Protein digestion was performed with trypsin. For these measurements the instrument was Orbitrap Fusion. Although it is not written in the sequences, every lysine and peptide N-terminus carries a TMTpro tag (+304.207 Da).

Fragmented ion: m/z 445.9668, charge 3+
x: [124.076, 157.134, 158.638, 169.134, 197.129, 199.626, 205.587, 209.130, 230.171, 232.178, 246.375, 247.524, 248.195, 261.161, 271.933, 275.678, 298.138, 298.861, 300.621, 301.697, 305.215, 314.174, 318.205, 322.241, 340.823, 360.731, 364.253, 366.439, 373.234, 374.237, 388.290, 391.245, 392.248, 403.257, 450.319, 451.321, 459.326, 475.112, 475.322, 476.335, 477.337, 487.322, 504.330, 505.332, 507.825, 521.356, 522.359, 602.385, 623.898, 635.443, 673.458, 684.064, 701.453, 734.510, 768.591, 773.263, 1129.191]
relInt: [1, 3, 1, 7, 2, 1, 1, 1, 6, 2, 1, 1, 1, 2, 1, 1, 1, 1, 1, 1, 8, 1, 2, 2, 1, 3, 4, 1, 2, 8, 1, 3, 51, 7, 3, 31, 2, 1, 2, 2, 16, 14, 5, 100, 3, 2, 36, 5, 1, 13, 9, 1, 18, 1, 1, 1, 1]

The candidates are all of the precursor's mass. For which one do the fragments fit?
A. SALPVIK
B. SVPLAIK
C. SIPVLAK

(C)
Totals of matched b and y ions: 2 for A, 4 for B and 8 for C.

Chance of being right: 0.99
Fragment annotation:
* 169.134 = internal PV-CO
* 197.129 = internal PV
* 305.215 = whole tag
* 364.253 = a1
* 392.248 = b1
* 451.321 = y1
* 477.337 = a2
* 487.322 = b2-H2O
* 505.332 = b2
* 522.359 = y2
* 602.385 = b3
* 635.443 = y3
* 673.458 = a4
* 701.453 = b4
* 734.510 = y4